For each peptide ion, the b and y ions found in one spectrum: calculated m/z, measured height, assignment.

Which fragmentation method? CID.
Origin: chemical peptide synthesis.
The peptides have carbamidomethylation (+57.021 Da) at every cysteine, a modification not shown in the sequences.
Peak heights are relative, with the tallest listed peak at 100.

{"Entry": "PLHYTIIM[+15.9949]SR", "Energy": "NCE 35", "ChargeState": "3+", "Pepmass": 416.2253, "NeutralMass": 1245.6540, "mz_values": [175.119,205.097,211.144,256.137,261.639,306.661,318.181,348.203,363.203,368.705,409.186,419.745,450.236,493.262,511.266,518.766,522.270,536.778,575.308,612.314,635.354,725.398,736.402,838.482], "intensity_values": [3.5,2.0,2.2,2.6,51.9,40.3,12.8,11.2,21.6,5.0,64.7,0.7,6.9,6.0,6.7,6.8,100.0,1.2,8.3,24.2,42.1,31.2,3.8,1.0], "annotation": ["y1","y3++","b2","b4++","y4++","b5++","y5++","b3","b6++","y6++","y3","b7++","y7++","b8++","b4","y8++","y4","b9++","y9++","b5","y5","b6","y6","b7"]}

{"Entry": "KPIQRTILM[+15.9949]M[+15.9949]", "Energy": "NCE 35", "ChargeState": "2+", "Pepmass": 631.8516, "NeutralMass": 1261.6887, "mz_values": [226.155,312.203,313.089,339.239,419.269,426.173,467.298,475.811,519.278,539.257,549.329,567.804,623.399,640.304,724.446,796.406,837.531,924.464,950.615,1037.548,1097.650,1134.601], "intensity_values": [6.9,2.0,21.6,5.8,1.4,17.4,7.4,16.0,3.5,4.7,67.4,100.0,92.7,1.3,4.4,11.7,23.3,22.9,30.8,20.1,6.9,28.3], "annotation": ["b2","b5++","y2","b3","b7++","y3","b4","b8++","y8++","y4","b9++","y9++","b5","y5","b6","y6","b7","y7","b8","y8","b9","y9"]}

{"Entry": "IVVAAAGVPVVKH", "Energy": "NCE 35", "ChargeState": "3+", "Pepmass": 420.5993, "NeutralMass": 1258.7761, "mz_values": [156.077,213.160,284.172,290.184,312.228,368.229,383.240,383.265,403.748,439.266,454.302,474.785,482.309,524.319,573.853,579.361,582.361,678.430,681.429,735.451,806.488], "intensity_values": [0.8,17.5,0.2,7.1,2.0,0.9,1.8,1.8,2.2,4.4,0.5,16.6,0.1,100.0,10.5,4.3,2.9,0.4,0.9,0.3,0.1], "annotation": ["y1","b2","y2","y5++","b3","y7++","y3","b4","y8++","y9++","b5","y10++","y4","y11++","y12++","y5","b7","y6","b8","y7","y8"]}

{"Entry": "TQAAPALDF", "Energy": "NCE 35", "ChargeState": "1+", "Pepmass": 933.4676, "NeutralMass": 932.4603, "mz_values": [281.113,301.151,372.188,394.197,465.234,469.241,540.278,562.287,633.324,653.362,704.361,768.389,832.420], "intensity_values": [0.5,0.7,1.6,2.7,0.2,0.6,3.2,100.0,21.3,23.1,10.6,24.7,0.1], "annotation": ["y2","b3","b4","y3","y4","b5","b6","y5","y6","b7","y7","b8","y8"]}

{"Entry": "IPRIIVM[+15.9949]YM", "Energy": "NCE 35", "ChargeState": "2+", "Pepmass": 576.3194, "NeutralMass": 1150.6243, "mz_values": [211.144,297.210,313.122,367.245,420.262,460.157,471.251,480.329,501.794,519.777,559.225,593.413,672.310,692.482,785.394,839.517,941.495,1002.581,1038.547], "intensity_values": [1.8,1.3,49.8,7.1,19.8,43.0,3.7,14.8,79.4,15.2,32.2,41.2,2.8,61.9,4.6,100.0,3.1,24.7,4.8], "annotation": ["b2","b5++","y2","b3","b7++","y3","y7++","b4","b8++","y8++","y4","b5","y5","b6","y6","b7","y7","b8","y8"]}